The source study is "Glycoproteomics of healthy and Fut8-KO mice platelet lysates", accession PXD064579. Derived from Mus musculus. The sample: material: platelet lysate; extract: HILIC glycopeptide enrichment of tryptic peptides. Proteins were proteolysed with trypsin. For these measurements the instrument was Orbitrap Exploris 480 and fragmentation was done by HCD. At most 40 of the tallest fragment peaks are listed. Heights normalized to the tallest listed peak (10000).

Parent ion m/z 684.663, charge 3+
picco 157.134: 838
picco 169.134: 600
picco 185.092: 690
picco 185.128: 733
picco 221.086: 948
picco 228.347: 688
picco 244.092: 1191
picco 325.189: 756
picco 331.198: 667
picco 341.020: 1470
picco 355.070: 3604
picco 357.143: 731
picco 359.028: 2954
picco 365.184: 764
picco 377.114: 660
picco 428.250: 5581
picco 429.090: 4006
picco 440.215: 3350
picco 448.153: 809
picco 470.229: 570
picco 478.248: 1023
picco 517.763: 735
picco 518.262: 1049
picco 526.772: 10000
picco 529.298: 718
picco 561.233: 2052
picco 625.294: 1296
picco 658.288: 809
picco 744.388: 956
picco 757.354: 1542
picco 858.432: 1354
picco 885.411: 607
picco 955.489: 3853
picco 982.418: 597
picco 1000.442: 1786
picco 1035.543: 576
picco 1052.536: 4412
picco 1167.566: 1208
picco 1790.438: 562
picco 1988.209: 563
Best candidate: IASC[Carbamidomethyl]EPVQDPPNSQTPPSK, 99%
Mods: carbamidomethylation on C4
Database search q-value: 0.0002
Order not fixed by the main ion series: I1-A2, S3-E5, S13-Q14, P17-K19
Peak labels: 331.20 -> y3 +PSK, 428.25 -> y4 +P, 529.30 -> y5 +T, 744.39 -> y7 +SQ, 858.43 -> y8 +N, 955.49 -> y9 +P, 478.25 -> y9^2, 1052.54 -> y10 +P, 526.77 -> y10^2, 1167.57 -> y11 +D, 185.13 -> b2 +IA, 561.23 -> b5 +SC[Carbamidomethyl]E, 658.29 -> b6 +P, 757.35 -> b7 +V, 885.41 -> b8 +Q, 1000.44 -> b9 +D, 517.76 -> y10-H2O^2, 518.26 -> y10-NH3^2, 157.13 -> a2, 185.09 -> PS internal, 244.09 -> QD internal, 325.19 -> PVQ internal, 377.11 -> SC[Carbamidomethyl]E internal, 440.22 -> PVQD internal, 448.15 -> ASC[Carbamidomethyl]E internal, 625.29 -> PPNSQT internal